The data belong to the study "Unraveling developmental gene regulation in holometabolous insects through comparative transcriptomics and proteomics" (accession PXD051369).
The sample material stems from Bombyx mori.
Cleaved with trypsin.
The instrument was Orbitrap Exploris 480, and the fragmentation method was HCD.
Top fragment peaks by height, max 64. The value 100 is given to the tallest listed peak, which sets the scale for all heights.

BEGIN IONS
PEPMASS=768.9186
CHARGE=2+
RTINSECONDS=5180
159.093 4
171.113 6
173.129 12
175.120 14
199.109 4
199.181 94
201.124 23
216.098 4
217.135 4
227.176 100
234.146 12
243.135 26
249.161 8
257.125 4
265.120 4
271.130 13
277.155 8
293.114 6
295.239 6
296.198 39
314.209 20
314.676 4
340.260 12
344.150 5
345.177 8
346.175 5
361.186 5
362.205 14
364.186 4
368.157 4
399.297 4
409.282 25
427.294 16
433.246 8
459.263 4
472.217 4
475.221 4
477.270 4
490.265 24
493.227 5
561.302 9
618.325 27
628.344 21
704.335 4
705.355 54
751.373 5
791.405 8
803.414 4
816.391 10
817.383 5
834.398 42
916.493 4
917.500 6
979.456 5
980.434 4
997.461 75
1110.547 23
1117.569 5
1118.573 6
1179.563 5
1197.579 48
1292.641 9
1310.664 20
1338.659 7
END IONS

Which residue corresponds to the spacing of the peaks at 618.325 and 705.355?
Observed 87.030, residue mass 87.032, matched to serine (S).

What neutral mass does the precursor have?
The value is 1535.823 Da, the product of (m/z − 1.00728) and 2.

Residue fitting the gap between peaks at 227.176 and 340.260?
The separation is 113.084, consistent with leucine or isoleucine (L/I) at residue mass 113.084.

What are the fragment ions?
m/z 173.129: int. LS-28
m/z 199.181: a2
m/z 201.124: int. LS
m/z 216.098: int. QS
m/z 227.176: b2
m/z 234.146: y2
m/z 249.161: int. LY-28
m/z 257.125: int. GAQ
m/z 265.120: int. YE-28
m/z 277.155: int. LY
m/z 293.114: int. YE
m/z 296.198: int. LLS-18
m/z 314.209: int. LLS
m/z 340.260: b3
m/z 345.177: y3-17
m/z 346.175: int. SLY-18
m/z 362.205: y3
m/z 364.186: int. SLY
m/z 399.297: a4
m/z 409.282: b4-18
m/z 427.294: b4
m/z 433.246: y4
m/z 477.270: int. LSLY
m/z 490.265: y5
m/z 561.302: y6
m/z 618.325: y7
m/z 705.355: y8
m/z 816.391: y9-18
m/z 834.398: y9
m/z 979.456: y10-18
m/z 980.434: y10-17
m/z 997.461: y10
m/z 1110.547: y11
m/z 1179.563: y12-18
m/z 1197.579: y12
m/z 1310.664: y13

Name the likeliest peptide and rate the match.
{"LLLSLYESGAGAQSK": "99%"}